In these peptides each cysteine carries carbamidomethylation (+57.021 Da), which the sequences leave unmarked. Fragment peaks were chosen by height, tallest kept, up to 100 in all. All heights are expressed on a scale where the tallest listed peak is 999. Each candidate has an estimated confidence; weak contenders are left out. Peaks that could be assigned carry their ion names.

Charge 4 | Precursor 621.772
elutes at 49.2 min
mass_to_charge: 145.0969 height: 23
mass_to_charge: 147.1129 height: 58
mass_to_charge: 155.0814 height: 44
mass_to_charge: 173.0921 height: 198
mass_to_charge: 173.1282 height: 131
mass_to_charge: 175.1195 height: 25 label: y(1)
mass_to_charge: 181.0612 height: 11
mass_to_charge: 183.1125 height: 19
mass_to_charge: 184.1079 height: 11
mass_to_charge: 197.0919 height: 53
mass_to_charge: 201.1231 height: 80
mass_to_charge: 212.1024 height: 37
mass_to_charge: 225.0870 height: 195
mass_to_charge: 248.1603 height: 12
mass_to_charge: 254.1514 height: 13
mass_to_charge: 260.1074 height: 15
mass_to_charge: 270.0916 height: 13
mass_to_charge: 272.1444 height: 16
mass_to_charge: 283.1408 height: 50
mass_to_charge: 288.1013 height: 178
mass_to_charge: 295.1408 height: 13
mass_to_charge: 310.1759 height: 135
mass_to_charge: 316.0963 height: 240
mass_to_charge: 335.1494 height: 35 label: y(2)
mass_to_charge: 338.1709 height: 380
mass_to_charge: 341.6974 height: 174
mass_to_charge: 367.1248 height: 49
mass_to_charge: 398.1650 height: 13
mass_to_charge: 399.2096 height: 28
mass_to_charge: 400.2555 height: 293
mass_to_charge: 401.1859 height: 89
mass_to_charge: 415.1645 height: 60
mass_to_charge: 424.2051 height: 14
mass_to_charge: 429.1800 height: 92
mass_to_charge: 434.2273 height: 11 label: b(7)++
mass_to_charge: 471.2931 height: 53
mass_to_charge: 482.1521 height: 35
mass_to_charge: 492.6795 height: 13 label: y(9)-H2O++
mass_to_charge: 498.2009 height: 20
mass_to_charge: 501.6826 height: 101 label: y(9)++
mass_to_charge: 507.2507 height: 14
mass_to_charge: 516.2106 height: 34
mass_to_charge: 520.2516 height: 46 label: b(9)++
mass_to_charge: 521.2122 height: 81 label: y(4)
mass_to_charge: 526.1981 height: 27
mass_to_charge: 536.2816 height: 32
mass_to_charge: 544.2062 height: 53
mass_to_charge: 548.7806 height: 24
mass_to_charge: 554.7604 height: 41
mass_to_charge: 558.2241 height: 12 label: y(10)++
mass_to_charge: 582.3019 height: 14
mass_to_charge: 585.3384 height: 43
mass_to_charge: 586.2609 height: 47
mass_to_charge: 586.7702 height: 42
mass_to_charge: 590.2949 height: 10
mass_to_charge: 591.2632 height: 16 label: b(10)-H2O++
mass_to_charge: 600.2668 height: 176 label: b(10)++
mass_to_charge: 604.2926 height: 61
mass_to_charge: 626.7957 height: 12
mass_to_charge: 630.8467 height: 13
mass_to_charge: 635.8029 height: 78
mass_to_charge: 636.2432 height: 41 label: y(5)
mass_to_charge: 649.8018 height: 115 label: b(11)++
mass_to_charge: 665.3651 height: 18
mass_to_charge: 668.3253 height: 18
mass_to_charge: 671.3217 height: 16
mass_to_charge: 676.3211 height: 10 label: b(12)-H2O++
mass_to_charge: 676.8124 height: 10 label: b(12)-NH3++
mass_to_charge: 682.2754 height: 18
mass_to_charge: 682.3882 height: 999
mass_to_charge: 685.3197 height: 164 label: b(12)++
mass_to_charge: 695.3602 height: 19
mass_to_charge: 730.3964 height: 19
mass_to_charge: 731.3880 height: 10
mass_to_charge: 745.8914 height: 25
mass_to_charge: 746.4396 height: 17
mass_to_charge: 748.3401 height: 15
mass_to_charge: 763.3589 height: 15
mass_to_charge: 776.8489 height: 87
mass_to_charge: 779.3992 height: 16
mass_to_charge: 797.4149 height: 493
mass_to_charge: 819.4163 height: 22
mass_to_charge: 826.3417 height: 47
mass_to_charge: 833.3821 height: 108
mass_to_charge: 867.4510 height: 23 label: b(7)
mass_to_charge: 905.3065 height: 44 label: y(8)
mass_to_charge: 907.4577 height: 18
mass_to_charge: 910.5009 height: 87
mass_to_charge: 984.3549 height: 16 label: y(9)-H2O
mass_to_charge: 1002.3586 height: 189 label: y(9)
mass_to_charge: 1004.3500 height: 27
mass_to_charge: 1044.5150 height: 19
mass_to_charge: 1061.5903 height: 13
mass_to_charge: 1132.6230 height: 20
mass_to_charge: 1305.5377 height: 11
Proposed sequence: ERFPSLHGDCVALPN(-nh3)GDDGECR (70%)
Precursor neutral mass: 2483.059 Da

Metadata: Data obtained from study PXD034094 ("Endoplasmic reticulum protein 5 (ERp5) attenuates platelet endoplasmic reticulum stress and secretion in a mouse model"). Source species: Mus musculus. Washed mouse platelets stimulated with thrombin (0.5 U/ml, 5 min); releasate and pellet lysed in SDC, reduced, alkylated, trypsin-digested, StageTip cleanup; nanoLC C18 50 cm, 70 min gradient, Orbitrap DDA top-20 HCD. Sample conditions: genotype: wild type; material: platelet releasate; treatment: thrombin 0.5 U/ml; time: 5 min; sex: male. Digestion of the proteins employed trypsin. Precursors were fragmented using HCD; instrument: Q Exactive HF.